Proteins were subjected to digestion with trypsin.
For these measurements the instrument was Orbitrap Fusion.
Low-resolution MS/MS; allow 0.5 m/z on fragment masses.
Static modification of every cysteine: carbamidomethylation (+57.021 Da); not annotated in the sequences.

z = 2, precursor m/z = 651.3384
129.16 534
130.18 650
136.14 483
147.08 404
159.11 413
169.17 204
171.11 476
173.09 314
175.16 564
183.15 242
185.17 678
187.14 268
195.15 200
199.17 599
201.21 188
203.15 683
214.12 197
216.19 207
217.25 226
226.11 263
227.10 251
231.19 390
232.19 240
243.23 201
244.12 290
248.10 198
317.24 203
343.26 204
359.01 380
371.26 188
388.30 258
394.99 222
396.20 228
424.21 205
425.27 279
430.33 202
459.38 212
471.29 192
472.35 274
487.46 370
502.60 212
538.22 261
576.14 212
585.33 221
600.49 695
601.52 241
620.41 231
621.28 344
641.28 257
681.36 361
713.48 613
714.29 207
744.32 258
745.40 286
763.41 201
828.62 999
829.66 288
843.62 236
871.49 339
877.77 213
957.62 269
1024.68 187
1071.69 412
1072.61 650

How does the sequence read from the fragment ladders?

Neutral mass 1300.662 Da (precursor m/z 651.3384, 2+).

From a start of water plus a proton (19.018), the y ions read from the C-terminal end:
y1 175.16: +156.14 = R
y3 388.30: +213.14 = a gap (could be G + R, or N + V, in either order)
y4 487.46: +99.16 = V
y5 600.49: +113.03 = L/I
y6 713.48: +112.99 = L/I
y7 828.62: +115.14 = D
y8 957.62: +129.00 = E
y9 1071.69: +114.07 = N
Delta (MH+ - last y): 229.98 = a gap (could be D + D, or E + T, or M + V, in either order)

Sequence with mass gaps: {229.98}NEDLLV{213.14}R. Each L may be isoleucine.

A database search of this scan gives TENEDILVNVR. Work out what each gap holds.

229.98 = TE (calculated 230.090)
213.14 = NV (calculated 213.111)
Whole peptide: calculated 1300.662 Da, measured 1300.662.

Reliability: 99%
Matched peaks: 175.16 = y1; 388.30 = y3; 487.46 = y4; 600.49 = y5; 713.48 = y6; 828.62 = y7; 957.62 = y8; 1071.69 = y9; 231.19 = b2; 371.26 = y3-NH3; 203.15 = a2; 317.24 = a3; 601.52 = y5 iso1; 714.29 = y6 iso1; 829.66 = y7 iso1